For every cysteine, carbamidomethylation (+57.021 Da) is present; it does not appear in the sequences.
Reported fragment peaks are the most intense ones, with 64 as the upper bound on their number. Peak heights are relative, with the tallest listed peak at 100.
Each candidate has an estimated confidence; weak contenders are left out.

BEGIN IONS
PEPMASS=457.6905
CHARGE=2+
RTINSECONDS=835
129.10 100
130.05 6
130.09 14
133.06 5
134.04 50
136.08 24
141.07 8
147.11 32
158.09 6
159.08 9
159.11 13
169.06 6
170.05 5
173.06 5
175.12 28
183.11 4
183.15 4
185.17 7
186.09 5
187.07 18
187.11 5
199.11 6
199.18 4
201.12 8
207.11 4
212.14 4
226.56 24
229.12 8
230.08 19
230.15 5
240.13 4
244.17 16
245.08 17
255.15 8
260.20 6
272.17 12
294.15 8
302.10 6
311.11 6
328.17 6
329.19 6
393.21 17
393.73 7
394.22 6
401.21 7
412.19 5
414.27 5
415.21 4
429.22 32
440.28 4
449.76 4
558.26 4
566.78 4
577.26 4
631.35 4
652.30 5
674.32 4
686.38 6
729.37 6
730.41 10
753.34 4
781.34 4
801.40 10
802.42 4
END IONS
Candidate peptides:
1. KTDSYGED	0.35
What each peak is: y(1) 134.04 | Imm-Y 136.08 | y(2)-H2O 245.08 | y(3)-H2O 302.10 | b(2) 230.15 | b(6) 652.30 | b(5)-H2O 577.26 | b(2)-H2O 212.14 | b(7) 781.34 | a(7) 753.34

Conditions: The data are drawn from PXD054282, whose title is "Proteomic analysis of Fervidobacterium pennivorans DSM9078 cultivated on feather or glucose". The sample was prepared from Fervidobacterium pennivorans DSM 9078. The sample: strain: DSM 9078; genome: CP003260. The protease here was trypsin. Acquired on Orbitrap Exploris 480.